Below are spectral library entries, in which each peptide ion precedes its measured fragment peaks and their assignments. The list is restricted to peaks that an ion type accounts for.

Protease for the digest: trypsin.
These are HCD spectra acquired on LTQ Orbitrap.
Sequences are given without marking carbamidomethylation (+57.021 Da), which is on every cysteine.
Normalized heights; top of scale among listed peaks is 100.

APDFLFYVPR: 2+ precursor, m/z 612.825
x=120.081 y=47 F immonium
x=136.075 y=32 Y immonium
x=141.102 y=27 a2
x=169.098 y=19 b2
x=175.119 y=11 y1
x=185.092 y=16 int PD-CO
x=213.087 y=54 int PD
x=255.144 y=11 y2-NH3
x=272.173 y=27 y2
x=284.124 y=32 b3
x=360.155 y=26 int PDF
x=371.240 y=11 y3
x=403.200 y=16 a4
x=431.194 y=16 b4
x=473.242 y=10 int PDFL
x=516.285 y=12 a5
x=534.305 y=36 y4
x=544.275 y=9 b5
x=577.304 y=10 y9++
x=681.371 y=100 y5
x=794.456 y=67 y6
x=941.524 y=56 y7
x=1056.552 y=52 y8
Chance of being right: 99%

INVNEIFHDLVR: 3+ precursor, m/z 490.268
x=120.081 y=36 F immonium
x=175.118 y=25 y1
x=228.135 y=66 b2
x=502.299 y=34 y4
x=514.778 y=23 y8++
x=571.802 y=27 y9++
x=639.359 y=64 y5
x=786.420 y=100 y6
x=1028.555 y=27 y8
Chance of being right: 99%

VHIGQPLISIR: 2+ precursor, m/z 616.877
x=175.119 y=20 y1
x=209.139 y=18 a2
x=237.135 y=100 b2
x=350.221 y=27 b3
x=535.295 y=13 b5
x=567.342 y=33 y10++
x=698.454 y=39 y6
x=883.539 y=81 y8
x=945.560 y=13 b9
x=996.619 y=95 y9
Chance of being right: 99%